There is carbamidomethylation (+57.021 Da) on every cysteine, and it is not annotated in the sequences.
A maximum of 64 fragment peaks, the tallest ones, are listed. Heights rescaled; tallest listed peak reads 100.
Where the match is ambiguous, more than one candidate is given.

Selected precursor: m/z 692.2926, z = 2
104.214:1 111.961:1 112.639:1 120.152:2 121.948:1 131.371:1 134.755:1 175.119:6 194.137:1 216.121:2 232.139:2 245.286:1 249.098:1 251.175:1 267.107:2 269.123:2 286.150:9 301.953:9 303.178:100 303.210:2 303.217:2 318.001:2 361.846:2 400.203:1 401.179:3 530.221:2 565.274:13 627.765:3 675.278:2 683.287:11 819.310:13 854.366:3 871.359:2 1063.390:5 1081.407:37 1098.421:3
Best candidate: ERDESSDFDQR
How sure: near certain
Mods: none
Molecular formula: C54H82N18O25
Theoretical neutral mass: 1382.5699 Da
Matched intensity: 83%
Neutral mass: 1382.571 Da
Order not fixed by the main ion series: S5-D7, F8-D9
What each peak is: {"y1+": 175.119, "b2-NH3+": 269.123, "b2+": 286.150, "y2+": 303.178, "b3+": 401.179, "b4+": 530.221, "y4+": 565.274, "y10++": 627.765, "p-H2O++": 683.287, "b7+": 819.310, "y7+": 854.366, "b9-H2O+": 1063.390, "b9+": 1081.407, "y9+": 1098.421}

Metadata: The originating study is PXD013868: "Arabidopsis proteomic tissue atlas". Derived from Arabidopsis thaliana. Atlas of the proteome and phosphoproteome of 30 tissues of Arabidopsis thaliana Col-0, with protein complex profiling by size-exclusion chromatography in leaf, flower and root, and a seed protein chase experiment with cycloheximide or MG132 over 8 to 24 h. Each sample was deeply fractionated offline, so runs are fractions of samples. Recorded for this sample: strain: Columbia-0; genotype: wild type. Protease used: trypsin. MS2 spectra: HCD, acquired on Q Exactive HF.